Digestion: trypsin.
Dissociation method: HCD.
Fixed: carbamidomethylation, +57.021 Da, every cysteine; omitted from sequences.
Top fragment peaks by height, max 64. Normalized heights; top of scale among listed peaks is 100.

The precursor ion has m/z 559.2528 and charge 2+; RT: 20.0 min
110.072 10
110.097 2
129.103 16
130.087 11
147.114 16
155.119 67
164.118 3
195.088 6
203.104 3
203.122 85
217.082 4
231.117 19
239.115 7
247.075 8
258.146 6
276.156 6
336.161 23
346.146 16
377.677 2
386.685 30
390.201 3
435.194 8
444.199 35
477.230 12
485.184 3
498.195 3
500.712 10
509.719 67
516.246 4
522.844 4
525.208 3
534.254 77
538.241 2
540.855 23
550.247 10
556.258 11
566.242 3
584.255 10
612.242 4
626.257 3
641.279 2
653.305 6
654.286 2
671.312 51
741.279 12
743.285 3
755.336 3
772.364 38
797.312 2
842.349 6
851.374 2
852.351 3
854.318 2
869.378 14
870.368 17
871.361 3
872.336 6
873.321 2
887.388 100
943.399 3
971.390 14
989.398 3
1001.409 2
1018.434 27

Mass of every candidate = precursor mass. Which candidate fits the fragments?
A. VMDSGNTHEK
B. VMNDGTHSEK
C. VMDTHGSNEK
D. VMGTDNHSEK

Answer: C
The counts of b and y ions that match are 12 for A, 9 for B, 19 for C and 9 for D.

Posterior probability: 0.99
Assignments:
ion	m/z
imm(H)	110.07
y1-H2O	129.10
y1-NH3	130.09
y1	147.11
HG internal	195.09
a2	203.12
DT internal	217.08
b2	231.12
TH internal	239.12
MD internal	247.08
y2-H2O	258.15
y2	276.16
y6 2+	336.16
b3	346.15
y7-H2O 2+	377.68
y7 2+	386.69
y3	390.20
y8-H2O 2+	435.19
y8 2+	444.20
y4	477.23
MDTH internal	485.18
y9-H2O 2+	500.71
y9 2+	509.72
y5-H2O	516.25
y5	534.25
p-H2O 2+	550.25
a5	556.26
b5-H2O	566.24
b5	584.26
b6	641.28
y6-H2O	653.31
y6-NH3	654.29
y6	671.31
y7-NH3	755.34
y7	772.36
b8	842.35
y8-H2O	869.38
y8-NH3	870.37
y8	887.39
a9	943.40
b9	971.39
y9-NH3	1001.41
y9	1018.43